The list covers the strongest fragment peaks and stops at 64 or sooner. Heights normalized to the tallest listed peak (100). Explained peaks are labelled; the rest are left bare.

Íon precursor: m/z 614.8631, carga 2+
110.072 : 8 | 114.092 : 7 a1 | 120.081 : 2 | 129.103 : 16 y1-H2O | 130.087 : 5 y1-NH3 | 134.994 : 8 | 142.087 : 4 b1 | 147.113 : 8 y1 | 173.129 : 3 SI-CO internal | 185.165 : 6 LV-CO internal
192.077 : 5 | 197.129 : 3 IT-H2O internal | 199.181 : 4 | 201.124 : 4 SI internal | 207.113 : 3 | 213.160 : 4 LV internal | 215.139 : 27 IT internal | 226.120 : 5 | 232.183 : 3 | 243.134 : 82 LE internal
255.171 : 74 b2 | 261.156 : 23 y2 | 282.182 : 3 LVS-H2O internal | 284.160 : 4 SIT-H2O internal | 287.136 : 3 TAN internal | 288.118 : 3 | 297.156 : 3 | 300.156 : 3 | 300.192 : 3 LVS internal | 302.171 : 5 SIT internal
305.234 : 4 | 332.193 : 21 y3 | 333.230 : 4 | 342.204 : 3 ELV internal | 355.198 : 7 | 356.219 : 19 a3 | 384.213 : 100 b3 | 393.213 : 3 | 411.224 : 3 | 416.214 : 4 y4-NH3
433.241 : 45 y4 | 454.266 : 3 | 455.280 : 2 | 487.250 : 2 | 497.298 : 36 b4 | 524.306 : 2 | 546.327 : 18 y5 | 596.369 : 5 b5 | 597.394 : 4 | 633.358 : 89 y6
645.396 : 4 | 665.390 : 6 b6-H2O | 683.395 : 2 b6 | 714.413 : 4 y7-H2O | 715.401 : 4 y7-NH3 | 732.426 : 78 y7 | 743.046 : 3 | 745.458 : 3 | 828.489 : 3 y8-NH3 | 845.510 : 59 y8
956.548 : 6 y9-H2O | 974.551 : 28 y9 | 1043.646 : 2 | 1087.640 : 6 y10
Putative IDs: {"(+42.01)-VLELVSITANK": "99%"}
Modified residues: acetylation on the N-terminus
Formula: C55H97N13O18
Calculated monoisotopic mass: 1227.7075 Da
Share of listed intensity explained: 90%
Protein: Serine hydroxymethyltransferase, mitochondrial (SHMT2, P34897)
Position in protein: 399-409
Taxon: Homo sapiens
Precursor neutral mass: 1227.712 Da
Residues whose order the peaks leave open: none

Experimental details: The biological source of the sample is Homo sapiens. Proteolysis: trypsin. Fragmentation type: HCD.